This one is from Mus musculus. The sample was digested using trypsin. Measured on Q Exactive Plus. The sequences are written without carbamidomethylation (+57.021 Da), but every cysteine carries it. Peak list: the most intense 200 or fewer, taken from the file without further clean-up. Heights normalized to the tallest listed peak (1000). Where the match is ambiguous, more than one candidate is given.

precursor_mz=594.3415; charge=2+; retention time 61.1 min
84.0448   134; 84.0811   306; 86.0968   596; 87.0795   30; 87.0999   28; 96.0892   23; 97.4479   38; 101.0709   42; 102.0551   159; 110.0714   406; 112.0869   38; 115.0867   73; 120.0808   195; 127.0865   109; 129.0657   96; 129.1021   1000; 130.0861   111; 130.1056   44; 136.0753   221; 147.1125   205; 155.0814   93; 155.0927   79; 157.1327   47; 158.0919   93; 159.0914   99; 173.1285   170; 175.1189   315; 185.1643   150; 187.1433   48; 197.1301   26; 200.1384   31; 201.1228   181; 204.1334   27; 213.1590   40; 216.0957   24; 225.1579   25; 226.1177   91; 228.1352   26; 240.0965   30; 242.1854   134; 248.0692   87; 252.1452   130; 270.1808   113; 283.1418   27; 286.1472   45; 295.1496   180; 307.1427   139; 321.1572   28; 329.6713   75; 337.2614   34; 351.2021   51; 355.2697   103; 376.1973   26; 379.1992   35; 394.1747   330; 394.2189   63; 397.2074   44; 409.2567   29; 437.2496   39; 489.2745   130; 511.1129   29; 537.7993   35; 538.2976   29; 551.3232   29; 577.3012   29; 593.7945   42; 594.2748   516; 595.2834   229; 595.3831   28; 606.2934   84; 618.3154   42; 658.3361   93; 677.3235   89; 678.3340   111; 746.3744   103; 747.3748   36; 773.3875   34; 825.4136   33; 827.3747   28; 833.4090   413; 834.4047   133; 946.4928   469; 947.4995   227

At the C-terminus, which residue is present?
That is arginine (R).

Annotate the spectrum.
86.0968 imm(L/I)
946.4928 y9
833.4090 y8
175.1189 y1
84.0811 imm(K-NH3)
947.4995 y9+i
102.0551 imm(E)
84.0448 imm(E-H2O)
242.1854 b2
834.4047 y8+i
489.2745 y5
746.3744 y7
355.2697 b3
158.0919 y1-NH3
101.0709 imm(Q)
618.3154 y6
112.0869 imm(R-NH3)
747.3748 y7+i
537.7993 y10²⁺
337.2614 b3-H2O
538.2976 y10²⁺+i
87.0999 imm(L/I)+i
376.1973 y4
225.1579 b2-NH3

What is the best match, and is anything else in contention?
LKLSQELSGGR
Posterior probability: 99%